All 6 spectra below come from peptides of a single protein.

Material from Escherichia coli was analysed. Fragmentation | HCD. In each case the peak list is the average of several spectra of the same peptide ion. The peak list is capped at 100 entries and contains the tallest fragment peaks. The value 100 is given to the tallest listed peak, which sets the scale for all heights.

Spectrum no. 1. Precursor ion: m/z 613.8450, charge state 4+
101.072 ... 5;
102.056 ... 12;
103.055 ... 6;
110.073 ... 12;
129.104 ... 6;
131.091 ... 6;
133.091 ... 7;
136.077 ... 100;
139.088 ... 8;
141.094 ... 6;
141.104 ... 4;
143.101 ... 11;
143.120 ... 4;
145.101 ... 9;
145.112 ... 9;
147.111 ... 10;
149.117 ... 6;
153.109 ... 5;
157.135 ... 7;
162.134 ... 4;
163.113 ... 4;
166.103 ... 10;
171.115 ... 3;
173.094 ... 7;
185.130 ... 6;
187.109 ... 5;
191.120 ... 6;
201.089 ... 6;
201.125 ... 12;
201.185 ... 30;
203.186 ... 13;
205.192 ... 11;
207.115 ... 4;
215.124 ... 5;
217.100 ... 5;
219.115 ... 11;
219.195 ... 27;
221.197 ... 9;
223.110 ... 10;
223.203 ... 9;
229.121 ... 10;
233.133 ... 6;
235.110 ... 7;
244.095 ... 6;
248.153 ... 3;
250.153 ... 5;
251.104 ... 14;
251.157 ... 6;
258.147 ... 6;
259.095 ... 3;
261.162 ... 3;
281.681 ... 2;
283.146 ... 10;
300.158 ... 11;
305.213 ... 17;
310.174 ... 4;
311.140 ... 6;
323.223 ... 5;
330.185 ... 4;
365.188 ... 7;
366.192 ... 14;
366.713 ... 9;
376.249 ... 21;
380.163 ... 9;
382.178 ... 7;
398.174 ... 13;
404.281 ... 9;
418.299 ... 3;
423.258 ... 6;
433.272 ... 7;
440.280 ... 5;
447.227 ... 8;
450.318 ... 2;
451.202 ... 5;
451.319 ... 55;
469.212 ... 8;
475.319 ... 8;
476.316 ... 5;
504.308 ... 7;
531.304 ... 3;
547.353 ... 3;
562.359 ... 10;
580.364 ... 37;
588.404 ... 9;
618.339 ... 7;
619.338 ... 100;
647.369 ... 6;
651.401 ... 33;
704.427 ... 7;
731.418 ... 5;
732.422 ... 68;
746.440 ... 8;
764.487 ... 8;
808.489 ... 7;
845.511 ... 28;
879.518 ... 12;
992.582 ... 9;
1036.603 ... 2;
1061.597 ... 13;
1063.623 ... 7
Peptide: [+304.2054]-AGADLIFSYFALDLAEK[+304.2054] 99%
Annotated peaks: 451.319 -> y1 +K[+304.2054], 580.364 -> y2 +E, 651.401 -> y3 +A, 764.487 -> y4 +L, 879.518 -> y5 +D, 1063.623 -> y7 +AL, 376.249 -> b1 +[+304.2054]-A, 433.272 -> b2 +G, 504.308 -> b3 +A, 619.338 -> b4 +D, 732.422 -> b5 +L, 845.511 -> b6 +I, 992.582 -> b7 +F, 562.359 -> y2-H2O, 281.681 -> y2-H2O++, 1061.597 -> b8-H2O, 476.316 -> a3, 704.427 -> a5, 157.135 -> int AL-CO, 173.094 -> int AE-CO, 185.130 -> int AL, 191.120 -> int FA-CO, 201.089 -> int AE, 201.125 -> int DL-CO, 207.115 -> int FS-CO, 217.100 -> int FS-H2O, 219.115 -> int FA, 223.110 -> int SY-CO, 229.121 -> int DL, 235.110 -> int FS, 244.095 -> int GAD, 251.104 -> int SY, 261.162 -> int IF, 283.146 -> int YF-CO, 300.158 -> int ADL, 311.140 -> int YF, 380.163 -> int FSY-H2O, 382.178 -> int YFA, 398.174 -> int FSY, 447.227 -> int FALD, 469.212 -> int SYFA, 102.056 -> immonium E, 136.077 -> immonium Y, 305.213 -> whole tag

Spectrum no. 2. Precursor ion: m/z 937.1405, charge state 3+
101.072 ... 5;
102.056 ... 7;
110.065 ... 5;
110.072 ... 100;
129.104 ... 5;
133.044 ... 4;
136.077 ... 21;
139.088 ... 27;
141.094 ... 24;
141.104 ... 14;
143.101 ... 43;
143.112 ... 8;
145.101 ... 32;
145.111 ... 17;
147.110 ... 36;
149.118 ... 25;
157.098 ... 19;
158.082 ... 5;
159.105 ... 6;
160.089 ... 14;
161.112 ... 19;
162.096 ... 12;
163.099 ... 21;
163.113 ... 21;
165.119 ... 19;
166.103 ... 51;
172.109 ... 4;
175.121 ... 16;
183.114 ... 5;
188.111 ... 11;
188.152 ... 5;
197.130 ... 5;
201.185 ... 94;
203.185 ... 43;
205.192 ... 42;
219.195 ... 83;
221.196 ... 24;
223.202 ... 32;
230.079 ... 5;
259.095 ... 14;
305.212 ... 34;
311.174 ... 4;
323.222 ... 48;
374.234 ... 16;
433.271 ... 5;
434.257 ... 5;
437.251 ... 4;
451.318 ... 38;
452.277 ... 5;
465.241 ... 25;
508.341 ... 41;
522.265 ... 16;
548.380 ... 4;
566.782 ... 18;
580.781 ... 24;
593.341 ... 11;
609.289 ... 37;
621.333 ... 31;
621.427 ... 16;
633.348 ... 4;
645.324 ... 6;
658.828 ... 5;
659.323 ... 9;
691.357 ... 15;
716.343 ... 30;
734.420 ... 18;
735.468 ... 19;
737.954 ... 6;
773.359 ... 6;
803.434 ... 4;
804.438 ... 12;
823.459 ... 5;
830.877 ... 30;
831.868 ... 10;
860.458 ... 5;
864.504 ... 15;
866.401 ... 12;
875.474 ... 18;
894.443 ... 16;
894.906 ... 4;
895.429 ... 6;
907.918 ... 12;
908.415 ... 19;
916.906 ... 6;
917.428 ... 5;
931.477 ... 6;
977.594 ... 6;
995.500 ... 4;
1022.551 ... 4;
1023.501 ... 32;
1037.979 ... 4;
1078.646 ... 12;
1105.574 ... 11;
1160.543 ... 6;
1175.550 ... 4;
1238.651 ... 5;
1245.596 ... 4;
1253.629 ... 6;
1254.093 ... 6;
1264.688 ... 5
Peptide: [+304.2054]-C[+57.0215]GVLC[+57.0215]EHGVDNDATLENLGK[+304.2054] 99%
Annotated peaks: 451.318 -> y1 +K[+304.2054], 508.341 -> y2 +G, 621.427 -> y3 +L, 735.468 -> y4 +N, 864.504 -> y5 +E, 977.594 -> y6 +L, 1078.646 -> y7 +T, 1264.688 -> y9 +DA, 465.241 -> b1 +[+304.2054]-C[+57.0215], 522.265 -> b2 +G, 621.333 -> b3 +V, 734.420 -> b4 +L, 894.443 -> b5 +C[+57.0215], 1023.501 -> b6 +E, 1160.543 -> b7 +H, 580.781 -> b7++, 609.289 -> b8++ +G, 658.828 -> b9++ +V, 716.343 -> b10++ +D, 773.359 -> b11++ +N, 830.877 -> b12++ +D, 866.401 -> b13++ +A, 916.906 -> b14++ +T, 1037.979 -> b16++ +LE, 907.918 -> b14-H2O++, 908.415 -> b14-NH3++, 437.251 -> a1, 593.341 -> a3, 995.500 -> a6, 931.477 -> precursor-NH3+++, 102.056 -> immonium E, 110.072 -> immonium H, 133.044 -> immonium C(cam), 305.212 -> whole tag

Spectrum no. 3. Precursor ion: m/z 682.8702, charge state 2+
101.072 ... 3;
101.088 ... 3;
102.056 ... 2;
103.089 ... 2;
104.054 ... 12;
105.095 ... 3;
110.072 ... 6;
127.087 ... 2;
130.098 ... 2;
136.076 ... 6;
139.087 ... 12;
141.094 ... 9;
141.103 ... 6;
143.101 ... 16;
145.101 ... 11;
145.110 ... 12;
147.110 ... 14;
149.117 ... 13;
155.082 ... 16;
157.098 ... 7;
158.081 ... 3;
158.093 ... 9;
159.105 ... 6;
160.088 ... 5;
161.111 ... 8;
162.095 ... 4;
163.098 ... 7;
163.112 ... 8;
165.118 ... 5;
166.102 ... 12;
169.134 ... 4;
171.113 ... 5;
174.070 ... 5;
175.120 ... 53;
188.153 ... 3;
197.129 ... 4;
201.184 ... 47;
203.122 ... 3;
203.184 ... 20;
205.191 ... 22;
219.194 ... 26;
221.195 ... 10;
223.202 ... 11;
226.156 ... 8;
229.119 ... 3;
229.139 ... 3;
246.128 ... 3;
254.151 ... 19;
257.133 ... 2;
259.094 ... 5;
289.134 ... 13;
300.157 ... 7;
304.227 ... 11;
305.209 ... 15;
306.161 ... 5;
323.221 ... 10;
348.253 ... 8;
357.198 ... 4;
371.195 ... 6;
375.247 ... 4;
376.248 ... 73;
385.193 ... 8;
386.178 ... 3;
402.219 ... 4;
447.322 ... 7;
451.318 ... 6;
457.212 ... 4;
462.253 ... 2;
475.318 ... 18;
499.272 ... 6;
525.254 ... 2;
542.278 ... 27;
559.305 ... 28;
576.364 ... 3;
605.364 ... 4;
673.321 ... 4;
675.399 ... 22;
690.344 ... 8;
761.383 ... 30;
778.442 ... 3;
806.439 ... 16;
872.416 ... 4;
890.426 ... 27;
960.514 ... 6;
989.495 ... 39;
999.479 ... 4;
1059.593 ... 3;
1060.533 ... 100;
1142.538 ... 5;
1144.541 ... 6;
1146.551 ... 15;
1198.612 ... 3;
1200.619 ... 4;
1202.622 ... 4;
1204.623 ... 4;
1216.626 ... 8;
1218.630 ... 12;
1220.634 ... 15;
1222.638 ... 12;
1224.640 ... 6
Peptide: [+304.2054]-AVEAMPGVMR 99%
Annotated peaks: 175.120 -> y1 +R, 306.161 -> y2 +M, 462.253 -> y4 +GV, 559.305 -> y5 +P, 690.344 -> y6 +M, 761.383 -> y7 +A, 890.426 -> y8 +E, 989.495 -> y9 +V, 376.248 -> b1 +[+304.2054]-A, 475.318 -> b2 +V, 675.399 -> b4 +EA, 806.439 -> b5 +M, 960.514 -> b7 +PG, 1059.593 -> b8 +V, 158.093 -> y1-NH3, 289.134 -> y2-NH3, 542.278 -> y5-NH3, 673.321 -> y6-NH3, 872.416 -> y8-H2O, 348.253 -> a1, 447.322 -> a2, 576.364 -> a3, 778.442 -> a5, 254.151 -> int PGV, 300.157 -> int VEA, 385.193 -> int MPGV, 102.056 -> immonium E, 104.054 -> immonium M, 305.209 -> whole tag

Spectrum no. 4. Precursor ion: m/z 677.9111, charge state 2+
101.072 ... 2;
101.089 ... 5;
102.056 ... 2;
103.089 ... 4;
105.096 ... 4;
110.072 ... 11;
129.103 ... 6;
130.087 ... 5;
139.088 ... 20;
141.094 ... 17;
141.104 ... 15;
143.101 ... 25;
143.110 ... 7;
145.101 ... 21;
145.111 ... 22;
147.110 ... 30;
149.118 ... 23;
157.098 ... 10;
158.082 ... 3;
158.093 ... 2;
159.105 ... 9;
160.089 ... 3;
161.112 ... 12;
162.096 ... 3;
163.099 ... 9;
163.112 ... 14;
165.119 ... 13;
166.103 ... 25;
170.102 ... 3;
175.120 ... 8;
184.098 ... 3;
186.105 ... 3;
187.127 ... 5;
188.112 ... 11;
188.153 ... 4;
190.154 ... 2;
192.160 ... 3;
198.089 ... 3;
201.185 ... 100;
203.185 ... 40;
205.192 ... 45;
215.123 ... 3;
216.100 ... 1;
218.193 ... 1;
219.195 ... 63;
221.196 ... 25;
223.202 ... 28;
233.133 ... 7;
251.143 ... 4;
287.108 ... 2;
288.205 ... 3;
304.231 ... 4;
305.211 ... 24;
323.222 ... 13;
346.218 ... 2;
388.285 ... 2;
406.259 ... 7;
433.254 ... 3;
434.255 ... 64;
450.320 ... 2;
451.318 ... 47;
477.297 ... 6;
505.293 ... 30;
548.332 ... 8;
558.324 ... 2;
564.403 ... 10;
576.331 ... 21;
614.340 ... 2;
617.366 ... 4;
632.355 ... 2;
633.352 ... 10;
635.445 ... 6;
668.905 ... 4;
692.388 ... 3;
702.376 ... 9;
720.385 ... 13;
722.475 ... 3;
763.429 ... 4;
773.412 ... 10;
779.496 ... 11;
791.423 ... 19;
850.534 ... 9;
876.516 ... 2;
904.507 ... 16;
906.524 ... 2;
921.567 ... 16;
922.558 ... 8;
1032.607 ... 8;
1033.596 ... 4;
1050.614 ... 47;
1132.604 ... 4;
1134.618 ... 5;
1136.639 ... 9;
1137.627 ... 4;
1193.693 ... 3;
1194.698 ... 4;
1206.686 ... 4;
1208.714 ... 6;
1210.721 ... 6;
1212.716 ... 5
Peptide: [+304.2054]-EAAGSALK[+304.2054] 99%
Annotated peaks: 451.318 -> y1 +K[+304.2054], 564.403 -> y2 +L, 635.445 -> y3 +A, 722.475 -> y4 +S, 779.496 -> y5 +G, 850.534 -> y6 +A, 921.567 -> y7 +A, 434.255 -> b1 +[+304.2054]-E, 505.293 -> b2 +A, 576.331 -> b3 +A, 633.352 -> b4 +G, 720.385 -> b5 +S, 791.423 -> b6 +A, 904.507 -> b7 +L, 558.324 -> b3-H2O, 702.376 -> b5-H2O, 773.412 -> b6-H2O, 406.259 -> a1, 477.297 -> a2, 548.332 -> a3, 692.388 -> a5, 763.429 -> a6, 876.516 -> a7, 668.905 -> precursor-H2O++, 198.089 -> int AGS-H2O, 216.100 -> int AGS, 102.056 -> immonium E, 305.211 -> whole tag, 922.558 -> y7 M+1

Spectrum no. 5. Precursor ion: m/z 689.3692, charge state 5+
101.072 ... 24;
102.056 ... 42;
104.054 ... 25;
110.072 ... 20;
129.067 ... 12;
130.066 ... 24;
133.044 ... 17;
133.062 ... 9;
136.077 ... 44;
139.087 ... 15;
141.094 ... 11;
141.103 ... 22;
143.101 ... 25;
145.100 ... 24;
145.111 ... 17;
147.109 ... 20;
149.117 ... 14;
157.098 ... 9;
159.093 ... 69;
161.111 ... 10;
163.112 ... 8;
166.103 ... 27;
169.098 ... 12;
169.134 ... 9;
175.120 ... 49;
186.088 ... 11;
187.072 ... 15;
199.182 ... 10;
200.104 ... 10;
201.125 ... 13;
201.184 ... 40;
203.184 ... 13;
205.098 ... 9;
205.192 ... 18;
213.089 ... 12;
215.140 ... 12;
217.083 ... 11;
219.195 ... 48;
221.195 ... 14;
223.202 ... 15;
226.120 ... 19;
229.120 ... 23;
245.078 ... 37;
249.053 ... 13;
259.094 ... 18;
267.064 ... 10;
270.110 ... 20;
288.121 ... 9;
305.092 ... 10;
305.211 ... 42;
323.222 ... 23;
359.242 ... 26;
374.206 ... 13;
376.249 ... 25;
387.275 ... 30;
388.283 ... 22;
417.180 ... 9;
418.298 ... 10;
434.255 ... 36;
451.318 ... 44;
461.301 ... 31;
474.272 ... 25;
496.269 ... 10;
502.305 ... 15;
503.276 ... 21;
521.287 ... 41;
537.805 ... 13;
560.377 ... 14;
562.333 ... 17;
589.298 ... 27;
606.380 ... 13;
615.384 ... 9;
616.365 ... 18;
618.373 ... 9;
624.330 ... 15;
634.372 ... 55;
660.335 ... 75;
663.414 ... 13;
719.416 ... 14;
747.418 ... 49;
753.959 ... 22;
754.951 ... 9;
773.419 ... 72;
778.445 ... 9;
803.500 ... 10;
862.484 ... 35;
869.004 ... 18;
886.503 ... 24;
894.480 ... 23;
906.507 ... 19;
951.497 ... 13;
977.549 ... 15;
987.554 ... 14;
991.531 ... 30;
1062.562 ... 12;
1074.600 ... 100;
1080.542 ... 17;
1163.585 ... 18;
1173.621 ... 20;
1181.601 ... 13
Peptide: [+304.2054]-ESLLDEAQGADC[+57.0215]LMVK[+304.2054]PAGAYLDIVR 99%
Annotated peaks: 175.120 -> y1 +R, 387.275 -> y3 +IV, 502.305 -> y4 +D, 615.384 -> y5 +L, 778.445 -> y6 +Y, 906.507 -> y8 +GA, 977.549 -> y9 +A, 1074.600 -> y10 +P, 537.805 -> y10++, 753.959 -> y11++ +K[+304.2054], 803.500 -> y12++ +V, 869.004 -> y13++ +M, 434.255 -> b1 +[+304.2054]-E, 521.287 -> b2 +S, 634.372 -> b3 +L, 862.484 -> b5 +LD, 991.531 -> b6 +E, 1062.562 -> b7 +A, 503.276 -> b2-H2O, 616.365 -> b3-H2O, 1173.621 -> b8-NH3, 606.380 -> a3, 200.104 -> int AGA, 226.120 -> int PAG, 663.414 -> int MVK[+304.2054], 101.072 -> immonium Q, 102.056 -> immonium E, 104.054 -> immonium M, 133.044 -> immonium C(cam), 136.077 -> immonium Y, 305.211 -> whole tag

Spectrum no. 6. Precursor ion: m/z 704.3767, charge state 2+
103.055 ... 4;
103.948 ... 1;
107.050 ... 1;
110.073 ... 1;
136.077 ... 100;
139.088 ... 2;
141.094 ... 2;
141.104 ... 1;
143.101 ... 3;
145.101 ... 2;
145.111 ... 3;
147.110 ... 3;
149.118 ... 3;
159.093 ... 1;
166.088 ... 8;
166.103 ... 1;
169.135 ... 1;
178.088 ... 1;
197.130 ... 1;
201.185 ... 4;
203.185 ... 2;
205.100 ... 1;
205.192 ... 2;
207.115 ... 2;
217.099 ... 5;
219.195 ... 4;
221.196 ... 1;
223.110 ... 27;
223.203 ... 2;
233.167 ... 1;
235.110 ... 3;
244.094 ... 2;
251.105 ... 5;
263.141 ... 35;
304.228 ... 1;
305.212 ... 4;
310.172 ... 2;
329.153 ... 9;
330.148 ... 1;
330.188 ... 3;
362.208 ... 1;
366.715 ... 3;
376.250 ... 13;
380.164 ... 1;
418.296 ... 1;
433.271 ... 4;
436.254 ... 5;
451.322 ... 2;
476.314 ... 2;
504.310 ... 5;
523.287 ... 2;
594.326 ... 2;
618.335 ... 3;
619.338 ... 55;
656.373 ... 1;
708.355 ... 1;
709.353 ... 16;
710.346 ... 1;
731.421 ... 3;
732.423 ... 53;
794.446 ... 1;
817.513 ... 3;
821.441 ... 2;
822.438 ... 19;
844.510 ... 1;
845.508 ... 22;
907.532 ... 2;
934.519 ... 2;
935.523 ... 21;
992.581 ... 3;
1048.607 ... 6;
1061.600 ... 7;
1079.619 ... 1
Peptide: [+304.2054]-AGADLIFSYF 99%
Annotated peaks: 166.088 -> y1 +F, 329.153 -> y2 +Y, 376.250 -> b1 +[+304.2054]-A, 433.271 -> b2 +G, 504.310 -> b3 +A, 619.338 -> b4 +D, 732.423 -> b5 +L, 845.508 -> b6 +I, 992.581 -> b7 +F, 1079.619 -> b8 +S, 1061.600 -> b8-H2O, 476.314 -> a3, 817.513 -> a6, 207.115 -> int FS-CO, 217.099 -> int FS-H2O, 223.110 -> int SY-CO, 235.110 -> int FS, 244.094 -> int GAD, 251.105 -> int SY, 136.077 -> immonium Y, 305.212 -> whole tag

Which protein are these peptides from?
Delta-aminolevulinic acid dehydratase (hemB, P0ACB2).

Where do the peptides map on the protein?
AVEAMPGVMR (46-55), CGVLCEHGVDNDATLENLGK (130-149), EAAGSALK (206-213), ESLLDEAQGADCLMVKPAGAYLDIVR (232-257), AGADLIFSYF (304-313), AGADLIFSYFALDLAEK (304-320).

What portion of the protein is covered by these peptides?
The peptides include 81 of the 324 residues of the protein (25%).